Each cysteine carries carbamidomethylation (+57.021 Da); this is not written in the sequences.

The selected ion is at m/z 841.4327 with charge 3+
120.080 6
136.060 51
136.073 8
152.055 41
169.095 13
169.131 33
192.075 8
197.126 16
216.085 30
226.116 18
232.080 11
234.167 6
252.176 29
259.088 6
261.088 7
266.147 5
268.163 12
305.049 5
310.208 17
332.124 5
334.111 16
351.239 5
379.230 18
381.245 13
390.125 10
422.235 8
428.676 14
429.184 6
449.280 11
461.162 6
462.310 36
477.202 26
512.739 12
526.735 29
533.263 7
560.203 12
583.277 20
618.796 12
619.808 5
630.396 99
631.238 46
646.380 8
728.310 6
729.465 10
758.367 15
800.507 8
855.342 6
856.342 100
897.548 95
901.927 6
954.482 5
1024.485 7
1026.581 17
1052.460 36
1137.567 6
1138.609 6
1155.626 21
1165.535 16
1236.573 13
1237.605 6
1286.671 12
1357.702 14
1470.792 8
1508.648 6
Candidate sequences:
1. R(+10.01)S(+79.97)PEAPQPVIAMEEPAVPAPLPK(+8.01)	99%
PTMs: a heavy SILAC label on R1, phosphorylation on S2 and a heavy SILAC label on K23 | Chemical formula: C97[13C]12H179N22[15N]6O35PS | Backbone bonds with an ion: 17 of 22 | Precursor neutral mass: 2521.276 Da | Residues the ladder does not order: R1-S2, P6-Q7, P18-A19, P20-L21, P22-K23
Annotation:
120.080 6 ?
136.060 51 ?
136.073 8 ?
152.055 41 ?
169.095 13 internal-AP
169.131 33 internal-PV-28
192.075 8 ?
197.126 16 internal-PV
216.085 30 b3^2
226.116 18 internal-PQ
232.080 11 ?
234.167 6 y2-18
252.176 29 y2
259.088 6 internal-EE
261.088 7 internal-ME
266.147 5 internal-PAP
268.163 12 internal-PAV
305.049 5 ?
310.208 17 internal-PVI
332.124 5 internal-AME
334.111 16 b2
351.239 5 ?
379.230 18 internal-PAPL
381.245 13 internal-PVIA
390.125 10 internal-MEE
422.235 8 internal-PQPV
428.676 14 b7^2
429.184 6 b7^2 M+1
449.280 11 y9^2
461.162 6 internal-AMEE
462.310 36 y4
477.202 26 b8^2
512.739 12 ?
526.735 29 b9^2
533.263 7 b5-98
560.203 12 b4
583.277 20 b10^2
618.796 12 b11^2
619.808 5 ?
630.396 99 y6
631.238 46 b5
646.380 8 ?
728.310 6 ?
729.465 10 y7
758.367 15 b7-98
800.507 8 y8
855.342 6 ?
856.342 100 b7
897.548 95 y9
901.927 6 ?
954.482 5 b9-98
1024.485 7 ?
1026.581 17 y10
1052.460 36 b9
1137.567 6 a10
1138.609 6 b11-98
1155.626 21 y11
1165.535 16 b10
1236.573 13 b11
1237.605 6 ?
1286.671 12 y12
1357.702 14 y13
1470.792 8 y14
1508.648 6 ?

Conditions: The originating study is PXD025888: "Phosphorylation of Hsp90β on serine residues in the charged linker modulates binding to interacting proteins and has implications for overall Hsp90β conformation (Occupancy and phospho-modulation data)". The material is from Homo sapiens. The spectra were recorded on Orbitrap Fusion.